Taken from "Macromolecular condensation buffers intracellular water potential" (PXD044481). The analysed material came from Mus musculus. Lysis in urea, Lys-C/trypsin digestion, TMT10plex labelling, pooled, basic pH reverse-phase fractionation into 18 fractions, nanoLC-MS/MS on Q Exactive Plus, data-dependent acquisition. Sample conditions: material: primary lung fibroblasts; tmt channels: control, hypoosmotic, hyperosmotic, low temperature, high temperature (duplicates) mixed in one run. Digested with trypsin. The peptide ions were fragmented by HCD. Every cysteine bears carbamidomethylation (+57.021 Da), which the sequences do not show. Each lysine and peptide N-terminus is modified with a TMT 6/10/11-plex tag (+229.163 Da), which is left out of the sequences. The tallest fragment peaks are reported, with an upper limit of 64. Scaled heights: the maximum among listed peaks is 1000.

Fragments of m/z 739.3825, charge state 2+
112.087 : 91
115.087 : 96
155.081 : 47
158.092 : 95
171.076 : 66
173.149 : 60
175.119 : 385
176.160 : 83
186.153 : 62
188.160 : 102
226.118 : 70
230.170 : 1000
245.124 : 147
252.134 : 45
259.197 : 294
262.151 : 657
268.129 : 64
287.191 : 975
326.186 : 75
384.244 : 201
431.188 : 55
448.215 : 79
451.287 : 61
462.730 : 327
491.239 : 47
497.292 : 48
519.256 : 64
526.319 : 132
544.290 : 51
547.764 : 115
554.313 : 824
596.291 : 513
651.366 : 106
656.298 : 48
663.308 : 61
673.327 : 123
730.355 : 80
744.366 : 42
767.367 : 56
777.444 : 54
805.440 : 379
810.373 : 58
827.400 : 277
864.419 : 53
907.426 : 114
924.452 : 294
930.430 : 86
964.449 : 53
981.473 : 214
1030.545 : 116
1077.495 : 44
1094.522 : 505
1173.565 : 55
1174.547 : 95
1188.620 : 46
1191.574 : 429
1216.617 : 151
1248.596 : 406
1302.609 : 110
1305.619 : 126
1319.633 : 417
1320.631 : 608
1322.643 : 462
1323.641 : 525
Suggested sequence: GPP(ox)GPPGPQGESR
ID confidence: 90%
Formula: C60[13C]4H101N18[15N]O21; Precursor error: -1.3 ppm; Explained intensity: 73%; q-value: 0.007; Source protein: Collagen alpha-1(XII) chain (Col12a1, Q60847); Residues: 3000-3012; Taxon: Mus musculus
Explained peaks:
112.087 → immonium R-NH3
155.081 → internal-GP
158.092 → y1-NH3
171.076 → internal-P(ox)G
175.119 → y1
226.118 → internal-PQ
230.170 → whole tag
245.124 → y2-NH3
252.134 → internal-GPP
259.197 → a1
262.151 → y2
268.129 → internal-PP(ox)G
287.191 → b1
384.244 → b2
431.188 → y4-NH3
448.215 → y4
462.730 → y9++
491.239 → y10++
497.292 → b3
519.256 → internal-PP(ox)GPPG
526.319 → a4
547.764 → y11++
554.313 → b4
596.291 → y12++
651.366 → b5
656.298 → y6-NH3
673.327 → y6
730.355 → y7
777.444 → a7
805.440 → b7
810.373 → y8-NH3
827.400 → y8
907.426 → y9-NH3
924.452 → y9
964.449 → y10-NH3
981.473 → y10
1030.545 → b9
1077.495 → y11-NH3
1094.522 → y11
1173.565 → y12-H2O
1174.547 → y12-NH3
1188.620 → a11
1191.574 → y12
1216.617 → b11